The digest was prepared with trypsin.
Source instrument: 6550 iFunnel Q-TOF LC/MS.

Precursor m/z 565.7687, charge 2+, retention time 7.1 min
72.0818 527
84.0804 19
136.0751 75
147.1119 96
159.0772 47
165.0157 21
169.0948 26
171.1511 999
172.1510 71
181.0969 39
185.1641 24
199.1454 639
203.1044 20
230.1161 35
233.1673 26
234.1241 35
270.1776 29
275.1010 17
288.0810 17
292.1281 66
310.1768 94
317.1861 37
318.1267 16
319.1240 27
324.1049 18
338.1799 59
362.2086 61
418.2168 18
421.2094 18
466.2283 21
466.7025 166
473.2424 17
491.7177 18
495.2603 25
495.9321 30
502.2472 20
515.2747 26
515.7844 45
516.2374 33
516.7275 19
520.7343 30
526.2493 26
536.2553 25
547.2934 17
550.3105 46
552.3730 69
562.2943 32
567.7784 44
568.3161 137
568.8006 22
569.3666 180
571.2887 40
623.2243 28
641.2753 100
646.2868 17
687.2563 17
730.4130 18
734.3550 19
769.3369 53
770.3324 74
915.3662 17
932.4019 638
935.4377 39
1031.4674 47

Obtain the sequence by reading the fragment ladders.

The precursor at m/z 565.7687 with charge 2+ has a neutral mass of 1129.523 Da.

y series, C-terminal residue first, counted from water plus a proton (19.018):
y1 147.1119: +128.0941 = K
y2 310.1768: +163.0649 = Y
y4 526.2493: +216.0725 = maybe D + T, or E + S; order not shown
y5 641.2753: +115.0260 = D
y6 769.3369: +128.0616 = Q
y7 932.4019: +163.0650 = Y
y8 1031.4674: +99.0655 = V
Gap between the last y ion and the whole peptide (MH+): 99.06 = V

b series | from N-terminus | start H+ (1.007):
b2 199.1454: +198.1381 = tentatively V + V
b3 362.2086: +163.0632 = Y

These singly charged ions give only part of the sequence: VVYQD[216.0725]YK.

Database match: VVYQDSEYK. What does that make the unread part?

- SE: calculated 216.075, observed 216.0725
The peptide's calculated mass is 1129.529 Da.

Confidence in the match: 99%
Ions assigned:
171.15,a2
199.15,b2
932.40,y7
72.08,immonium V
466.70,y7^2
641.28,y5
147.11,y1
310.18,y2
136.08,immonium Y
292.13,internal YQ
362.21,b3
769.34,y6
1031.47,y8
516.24,y8^2
526.25,y4
84.08,immonium K-NH3
421.21,y3-H2O
915.37,y7-NH3
473.24,b4-NH3